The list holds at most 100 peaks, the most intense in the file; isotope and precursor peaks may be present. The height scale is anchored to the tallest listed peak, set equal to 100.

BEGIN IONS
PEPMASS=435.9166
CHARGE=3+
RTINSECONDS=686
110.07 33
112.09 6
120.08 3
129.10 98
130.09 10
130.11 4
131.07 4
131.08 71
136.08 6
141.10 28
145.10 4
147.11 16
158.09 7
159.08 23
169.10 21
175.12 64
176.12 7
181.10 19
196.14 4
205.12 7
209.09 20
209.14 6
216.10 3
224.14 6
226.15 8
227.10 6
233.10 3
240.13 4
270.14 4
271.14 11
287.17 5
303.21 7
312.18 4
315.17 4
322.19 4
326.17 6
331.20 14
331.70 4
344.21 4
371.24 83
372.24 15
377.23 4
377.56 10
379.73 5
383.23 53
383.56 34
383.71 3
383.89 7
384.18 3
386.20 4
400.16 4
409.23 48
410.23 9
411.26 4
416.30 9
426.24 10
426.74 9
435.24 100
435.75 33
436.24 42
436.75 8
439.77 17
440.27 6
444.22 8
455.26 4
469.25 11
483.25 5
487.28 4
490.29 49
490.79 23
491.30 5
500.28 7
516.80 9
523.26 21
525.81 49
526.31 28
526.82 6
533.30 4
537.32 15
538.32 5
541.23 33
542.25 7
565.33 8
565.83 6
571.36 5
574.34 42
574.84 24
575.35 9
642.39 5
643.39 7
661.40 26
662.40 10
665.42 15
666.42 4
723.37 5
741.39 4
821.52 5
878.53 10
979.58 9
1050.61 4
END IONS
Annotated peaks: y1 +R (175.12), y2 +H (312.18), y3 +P (409.23), y3++ (205.12), y4 +K (537.32), y5 +K (665.42), y7 +GV (821.52), y7++ (411.26), y8 +G (878.53), y8++ (439.77), y9 +T (979.58), y9++ (490.29), y10 +A (1050.61), y10++ (525.81), y11++ +P (574.34), y11+++ (383.23), b2 +SA (159.08), y1-NH3 (158.09), y10-H2O++ (516.80), y11-H2O++ (565.33), a2 (131.08), int. AP-CO (141.10), int. AP (169.10), int. TGG (216.10), int. KP (226.15), int. APA (240.13), int. PAT (270.14), int. TGGV (315.17), int. PATGGV (483.25), imm. H (110.07), imm. R-NH3 (112.09), y11+++ 13C (383.56), y11+++ 13C2 (383.89), y3 13C (410.23), y8++ 13C (440.27), y9++ 13C (490.79), y9++ 13C2 (491.30), y10++ 13C (526.31), y10++ 13C2 (526.82), y4 13C (538.32), y11-H2O++ 13C (565.83), y11++ 13C (574.84), y5 13C (666.42)
First choice: SAPATGGVKKPHR
Certainty: 0.99
PTMs: none; Molecular formula: C56H96N20O16; Theoretical neutral mass: 1304.7313 Da; Observed mass: 1304.728 Da; Order taken from the database: S1-A2, G7-V8

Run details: The sample under study is from Homo sapiens. Conditions of this sample: strain: A549; material: cell lysate immunoprecipitate; genotype: FGFR3 overexpression; extract: anti-FLAG immunoprecipitation. Digestion enzyme: trypsin. The instrument was Orbitrap Exploris 480, and the fragmentation method was HCD.